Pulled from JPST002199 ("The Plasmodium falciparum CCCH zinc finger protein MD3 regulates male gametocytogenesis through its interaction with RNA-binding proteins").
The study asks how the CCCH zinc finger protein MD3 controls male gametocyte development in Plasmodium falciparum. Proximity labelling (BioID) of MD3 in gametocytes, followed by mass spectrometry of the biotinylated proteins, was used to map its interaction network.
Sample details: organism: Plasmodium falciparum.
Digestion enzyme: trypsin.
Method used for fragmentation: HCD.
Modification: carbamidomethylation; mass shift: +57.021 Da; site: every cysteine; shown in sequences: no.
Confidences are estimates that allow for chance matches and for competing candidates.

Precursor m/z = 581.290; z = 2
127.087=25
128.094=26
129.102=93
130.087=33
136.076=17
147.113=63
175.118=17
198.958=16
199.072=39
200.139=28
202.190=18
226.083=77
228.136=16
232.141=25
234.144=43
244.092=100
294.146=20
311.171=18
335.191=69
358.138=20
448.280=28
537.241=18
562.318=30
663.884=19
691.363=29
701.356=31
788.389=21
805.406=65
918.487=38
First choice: ENINENITSK, probability 99%
Formula: C47H80N14O20; Bond coverage: 8 of 9; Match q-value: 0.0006; Precursor neutral mass: 1160.565 Da
Assignments: 147.113 = y1, 234.144 = y2, 335.191 = y3, 448.280 = y4, 562.318 = y5, 691.363 = y6, 805.406 = y7, 918.487 = y8, 244.092 = b2, 129.102 = y1-H2O, 130.087 = y1-NH3, 226.083 = b2-H2O, 200.139 = internal NI-CO, 228.136 = internal NI, 358.138 = internal NEN